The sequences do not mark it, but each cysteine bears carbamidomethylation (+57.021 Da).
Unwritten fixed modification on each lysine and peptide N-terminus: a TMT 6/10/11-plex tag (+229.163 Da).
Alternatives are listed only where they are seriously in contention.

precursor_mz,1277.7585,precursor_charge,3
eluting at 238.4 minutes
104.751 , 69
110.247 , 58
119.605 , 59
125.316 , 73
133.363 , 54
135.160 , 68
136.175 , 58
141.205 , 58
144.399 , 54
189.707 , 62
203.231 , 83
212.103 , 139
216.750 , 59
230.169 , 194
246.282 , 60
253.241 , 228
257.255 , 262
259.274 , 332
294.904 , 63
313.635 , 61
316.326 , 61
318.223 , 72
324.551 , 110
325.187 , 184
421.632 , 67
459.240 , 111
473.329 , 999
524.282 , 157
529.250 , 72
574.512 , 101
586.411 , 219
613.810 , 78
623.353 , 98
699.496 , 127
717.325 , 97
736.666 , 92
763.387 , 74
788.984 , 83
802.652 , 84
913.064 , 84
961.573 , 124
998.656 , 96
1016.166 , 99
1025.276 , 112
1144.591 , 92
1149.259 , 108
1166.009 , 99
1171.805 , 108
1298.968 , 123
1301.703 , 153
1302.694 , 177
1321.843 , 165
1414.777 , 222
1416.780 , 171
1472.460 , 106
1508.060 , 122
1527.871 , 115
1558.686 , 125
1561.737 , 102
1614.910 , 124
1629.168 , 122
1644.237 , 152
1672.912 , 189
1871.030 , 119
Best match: NDEELNKLLSGVTIAQGGVLPNIQAVLLPK - 0.90
Formula: C164[13C]12H299N40[15N]3O50
Calculated mass: 3830.2490 Da
Observed mass: 3830.254 Da
Residues the ladder does not order: N1-D2, L5-K7, G11-L20, P21-V26, P29-K30
Fragment assignments: tag ion (230.169), LPN internal (325.187), b2 (459.240), y2 (473.329), PNIQA internal (524.282), y3 (586.411), PNIQAV internal (623.353), y4 (699.496), b4 (717.325), b7 (1301.703), y10 (1321.843), b9 (1527.871), b10 (1614.910)

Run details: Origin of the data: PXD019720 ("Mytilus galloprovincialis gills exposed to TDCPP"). Source organism: Mytilus galloprovincialis. Experimental condition: run type: fraction series; material: gills; mixed conditions: control, solvent control (acetone) and TDCPP 10 µg/L at 7 and 28 days; extract: high pH reversed-phase peptide fraction; fraction: fraction 8. Proteins were digested with trypsin. The mass spectrometer used for acquisition was LTQ Orbitrap Elite.